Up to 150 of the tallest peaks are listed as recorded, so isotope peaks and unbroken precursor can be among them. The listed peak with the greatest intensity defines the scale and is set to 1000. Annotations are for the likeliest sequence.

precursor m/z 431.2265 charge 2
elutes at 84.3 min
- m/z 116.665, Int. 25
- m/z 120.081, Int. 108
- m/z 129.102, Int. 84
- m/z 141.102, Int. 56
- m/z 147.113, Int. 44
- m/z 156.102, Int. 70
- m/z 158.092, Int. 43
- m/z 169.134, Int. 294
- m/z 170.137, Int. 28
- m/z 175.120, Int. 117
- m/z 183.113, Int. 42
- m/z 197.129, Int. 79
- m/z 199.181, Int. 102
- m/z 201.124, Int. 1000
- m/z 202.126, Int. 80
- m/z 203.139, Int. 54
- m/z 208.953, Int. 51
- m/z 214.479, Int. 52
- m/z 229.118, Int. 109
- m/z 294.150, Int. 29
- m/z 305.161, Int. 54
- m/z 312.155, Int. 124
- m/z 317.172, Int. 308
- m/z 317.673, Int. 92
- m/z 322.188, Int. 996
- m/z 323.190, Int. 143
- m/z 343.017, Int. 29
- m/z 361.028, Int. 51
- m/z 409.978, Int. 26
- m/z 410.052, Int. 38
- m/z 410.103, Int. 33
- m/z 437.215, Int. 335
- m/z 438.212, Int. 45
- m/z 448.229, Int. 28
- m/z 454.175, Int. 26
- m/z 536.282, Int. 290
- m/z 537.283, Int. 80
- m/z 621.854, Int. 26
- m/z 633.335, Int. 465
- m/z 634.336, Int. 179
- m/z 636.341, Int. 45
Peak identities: 120.081 -> Imm-F, 158.092 -> y1-NH3, 169.134 -> int PV-CO, 170.137 -> int PV-CO+i, 175.120 -> y1, 197.129 -> int PV, 201.124 -> a2, 202.126 -> a2+i, 229.118 -> b2, 305.161 -> y2-NH3, 312.155 -> int PVD, 317.172 -> y5²⁺, 317.673 -> y5²⁺+i, 322.188 -> y2, 323.190 -> y2+i, 437.215 -> y3, 536.282 -> y4, 537.283 -> y4+i, 633.335 -> y5, 634.336 -> y5+i
First choice: DIPVDFR [strong]
Modified residues: none | Elemental formula: C39H60N10O12 | Explained intensity: 84% | Backbone bonds with an ion: 5 of 6 | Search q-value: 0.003 | From protein: FAD-binding PCMH-type domain-containing protein (DPMN_053546, A0A9D4CMA9) | Position in protein: 1241-1247 | Neutral mass: 860.438 Da | Residues the ladder does not order: D1-I2

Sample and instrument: Sample origin: Dreissena rostriformis bugensis. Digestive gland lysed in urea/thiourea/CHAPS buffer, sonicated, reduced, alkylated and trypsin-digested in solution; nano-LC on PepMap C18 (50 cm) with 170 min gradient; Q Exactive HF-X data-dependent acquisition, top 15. Recorded for this sample: material: digestive gland. Protein cleavage by trypsin. Acquired on Q Exactive HF-X.